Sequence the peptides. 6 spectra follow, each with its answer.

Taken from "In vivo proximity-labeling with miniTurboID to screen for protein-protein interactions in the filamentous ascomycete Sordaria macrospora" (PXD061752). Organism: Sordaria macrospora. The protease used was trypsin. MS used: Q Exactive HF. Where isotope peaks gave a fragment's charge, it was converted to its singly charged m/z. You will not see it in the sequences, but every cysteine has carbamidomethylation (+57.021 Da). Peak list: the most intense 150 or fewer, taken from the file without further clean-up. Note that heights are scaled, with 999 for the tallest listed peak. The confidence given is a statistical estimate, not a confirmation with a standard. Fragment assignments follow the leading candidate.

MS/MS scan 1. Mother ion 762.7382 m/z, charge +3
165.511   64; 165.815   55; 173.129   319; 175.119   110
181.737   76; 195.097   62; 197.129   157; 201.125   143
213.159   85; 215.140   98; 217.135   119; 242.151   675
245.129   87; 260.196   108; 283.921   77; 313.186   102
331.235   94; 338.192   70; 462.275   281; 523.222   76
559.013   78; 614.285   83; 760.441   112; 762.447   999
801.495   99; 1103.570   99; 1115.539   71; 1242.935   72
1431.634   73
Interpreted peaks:
* 260.196 = y2 +IK
* 331.235 = y3 +A
* 462.275 = y4 +M
* 760.441 = y7 +NAI
* 1103.570 = y10 +EDV
* 242.151 = b3 +GAL
Best match: GALIATGDNGITVEDVNAIMAIK
Reliability: 90%
Precursor neutral mass: 2285.193 Da

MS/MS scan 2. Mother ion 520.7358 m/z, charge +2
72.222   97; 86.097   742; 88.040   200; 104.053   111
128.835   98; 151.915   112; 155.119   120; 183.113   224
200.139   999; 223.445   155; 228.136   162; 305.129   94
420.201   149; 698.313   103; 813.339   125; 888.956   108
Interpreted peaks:
* 420.201 = y4
* 698.313 = y6 +MF
* 813.339 = y7 +D
* 228.136 = b2 +NL
* 200.139 = a2
* 86.097 = Imm-L/I
* 88.040 = Imm-D
* 104.053 = Imm-M
Best match: NLDMFMGGR
Reliability: 90%
Precursor neutral mass: 1039.457 Da

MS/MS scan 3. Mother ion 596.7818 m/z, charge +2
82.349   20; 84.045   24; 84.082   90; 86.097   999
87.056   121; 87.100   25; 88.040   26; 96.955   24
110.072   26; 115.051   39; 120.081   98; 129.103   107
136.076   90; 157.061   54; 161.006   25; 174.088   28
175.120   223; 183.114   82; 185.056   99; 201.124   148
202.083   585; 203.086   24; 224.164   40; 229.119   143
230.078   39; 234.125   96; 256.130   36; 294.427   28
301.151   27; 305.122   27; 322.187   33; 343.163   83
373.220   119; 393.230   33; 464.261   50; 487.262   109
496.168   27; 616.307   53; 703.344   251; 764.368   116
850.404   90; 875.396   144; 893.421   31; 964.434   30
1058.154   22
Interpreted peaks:
* 175.120 = y1 +R
* 373.220 = y3 +PT
* 487.262 = y4 +N
* 616.307 = y5 +E
* 703.344 = y6 +S
* 850.404 = y7 +F
* 964.434 = y8 +N
* 229.119 = b2 +ID
* 343.163 = b3 +N
* 201.124 = a2
* 202.083 = int DN-CO
* 230.078 = int DN
* 84.045 = Imm-E-H2O
* 86.097 = Imm-L/I
* 87.056 = Imm-N
* 88.040 = Imm-D
* 120.081 = Imm-F
* 87.100 = Imm-L/I isotope
* 203.086 = int DN-CO isotope
Best match: IDNFSENPTR
Reliability: 99%
Precursor neutral mass: 1191.549 Da

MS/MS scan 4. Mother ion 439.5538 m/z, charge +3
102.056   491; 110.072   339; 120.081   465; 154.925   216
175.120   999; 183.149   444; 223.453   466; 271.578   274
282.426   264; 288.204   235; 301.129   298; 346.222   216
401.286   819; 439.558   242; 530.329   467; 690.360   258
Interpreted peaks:
* 175.120 = y1 +R
* 288.204 = y2 +I
* 401.286 = y3 +L
* 530.329 = y4 +E
* 301.129 = b2 +YH
* 102.056 = Imm-E
* 110.072 = Imm-H
Best match: YHEDEIELIR
Reliability: 99%
Precursor neutral mass: 1315.640 Da

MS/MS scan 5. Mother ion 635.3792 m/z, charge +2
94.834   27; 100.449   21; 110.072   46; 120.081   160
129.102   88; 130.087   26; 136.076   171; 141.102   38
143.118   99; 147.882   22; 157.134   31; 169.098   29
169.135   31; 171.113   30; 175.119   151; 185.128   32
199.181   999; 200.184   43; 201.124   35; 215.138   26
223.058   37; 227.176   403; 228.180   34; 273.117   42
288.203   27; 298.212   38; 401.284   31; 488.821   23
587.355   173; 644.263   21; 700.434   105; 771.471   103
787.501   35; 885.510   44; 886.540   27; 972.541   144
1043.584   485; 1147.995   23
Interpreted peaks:
* 175.119 = y1 +R
* 288.203 = y2 +I
* 401.284 = y3 +L
* 587.355 = y5 +GE
* 700.434 = y6 +L
* 771.471 = y7 +A
* 885.510 = y8 +N
* 972.541 = y9 +S
* 1043.584 = y10 +A
* 227.176 = b2 +II
* 298.212 = b3 +A
* 199.181 = a2
* 143.118 = int LG-CO
* 157.134 = int IA-CO
* 171.113 = int LG
* 185.128 = int IA
* 273.117 = int ASN
* 200.184 = a2 isotope
* 228.180 = b2 isotope
Best match: IIASNALGELIR
Reliability: 99%
Precursor neutral mass: 1268.744 Da

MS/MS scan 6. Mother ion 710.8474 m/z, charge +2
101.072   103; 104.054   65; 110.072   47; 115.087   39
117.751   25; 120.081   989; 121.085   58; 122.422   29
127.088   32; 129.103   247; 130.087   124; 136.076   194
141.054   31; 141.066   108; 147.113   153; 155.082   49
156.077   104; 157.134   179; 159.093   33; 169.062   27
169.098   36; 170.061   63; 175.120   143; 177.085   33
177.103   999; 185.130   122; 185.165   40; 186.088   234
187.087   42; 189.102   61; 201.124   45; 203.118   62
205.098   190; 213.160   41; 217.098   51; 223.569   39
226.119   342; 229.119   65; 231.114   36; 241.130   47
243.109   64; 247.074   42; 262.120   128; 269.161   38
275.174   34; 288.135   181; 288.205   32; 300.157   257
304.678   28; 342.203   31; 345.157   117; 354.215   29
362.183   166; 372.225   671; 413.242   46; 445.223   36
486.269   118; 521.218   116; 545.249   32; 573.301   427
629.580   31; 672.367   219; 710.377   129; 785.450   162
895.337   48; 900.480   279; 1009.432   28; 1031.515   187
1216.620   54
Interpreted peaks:
* 147.113 = y1 +K
* 275.174 = y2 +Q
* 372.225 = y3 +P
* 486.269 = y4 +N
* 573.301 = y5 +S
* 672.367 = y6 +V
* 785.450 = y7 +L
* 900.480 = y8 +D
* 1031.515 = y9 +M
* 1216.620 = y12 +GGA
* 205.098 = b2 +GF
* 262.120 = b3 +G
* 521.218 = b6 +GAM
* 129.103 = y1-H2O
* 130.087 = y1-NH3
* 354.215 = y3-H2O
* 187.087 = b2-H2O
* 177.103 = a2
* 185.165 = int LV-CO
* 186.088 = int GGA
* 201.124 = int DL-CO
* 213.160 = int LV
* 226.119 = int PQ
* 229.119 = int DL
* 247.074 = int MD
* 101.072 = Imm-Q
* 104.054 = Imm-M
* 120.081 = Imm-F
* 121.085 = Imm-F isotope
Best match: GFGGAMDLVSNPQK
Reliability: 99%
Precursor neutral mass: 1419.680 Da